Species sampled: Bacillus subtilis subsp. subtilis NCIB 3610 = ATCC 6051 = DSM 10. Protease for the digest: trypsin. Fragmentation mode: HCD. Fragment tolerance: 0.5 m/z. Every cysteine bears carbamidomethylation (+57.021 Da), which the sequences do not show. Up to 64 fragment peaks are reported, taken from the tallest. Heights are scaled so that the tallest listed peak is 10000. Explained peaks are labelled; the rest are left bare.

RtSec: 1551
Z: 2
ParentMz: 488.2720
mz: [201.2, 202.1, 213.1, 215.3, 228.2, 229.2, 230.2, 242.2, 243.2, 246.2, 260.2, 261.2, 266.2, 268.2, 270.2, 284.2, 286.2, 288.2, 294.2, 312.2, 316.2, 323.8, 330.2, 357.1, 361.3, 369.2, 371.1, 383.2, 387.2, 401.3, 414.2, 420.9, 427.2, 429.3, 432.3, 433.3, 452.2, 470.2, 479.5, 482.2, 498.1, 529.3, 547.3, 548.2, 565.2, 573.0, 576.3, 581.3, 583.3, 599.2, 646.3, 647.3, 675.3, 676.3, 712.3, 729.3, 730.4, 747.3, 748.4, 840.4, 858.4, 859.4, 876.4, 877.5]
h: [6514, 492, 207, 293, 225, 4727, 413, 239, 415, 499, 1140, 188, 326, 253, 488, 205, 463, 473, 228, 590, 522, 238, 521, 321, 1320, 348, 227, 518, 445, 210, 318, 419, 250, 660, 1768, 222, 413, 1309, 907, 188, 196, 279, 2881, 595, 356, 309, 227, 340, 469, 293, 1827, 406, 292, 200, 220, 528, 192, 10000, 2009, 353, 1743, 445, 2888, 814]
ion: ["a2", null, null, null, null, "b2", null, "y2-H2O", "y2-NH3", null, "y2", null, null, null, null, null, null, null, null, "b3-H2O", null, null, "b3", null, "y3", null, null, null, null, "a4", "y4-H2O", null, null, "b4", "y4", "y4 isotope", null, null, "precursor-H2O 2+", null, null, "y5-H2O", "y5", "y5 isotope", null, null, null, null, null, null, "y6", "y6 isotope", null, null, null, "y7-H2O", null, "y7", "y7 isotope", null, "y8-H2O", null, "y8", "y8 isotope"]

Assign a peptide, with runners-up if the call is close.
VETVDATLK
Assignment confidence: 99%
Runners-up: none in contention

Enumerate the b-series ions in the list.
b2, b3 and b4.

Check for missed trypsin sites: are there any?
It has none.

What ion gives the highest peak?
m/z 747.3 is labelled y7, which refers to the last 7 residues (TVDATLK), charge 1+.

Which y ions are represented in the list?
y2, y3, y4, y5, y6, y7 and y8.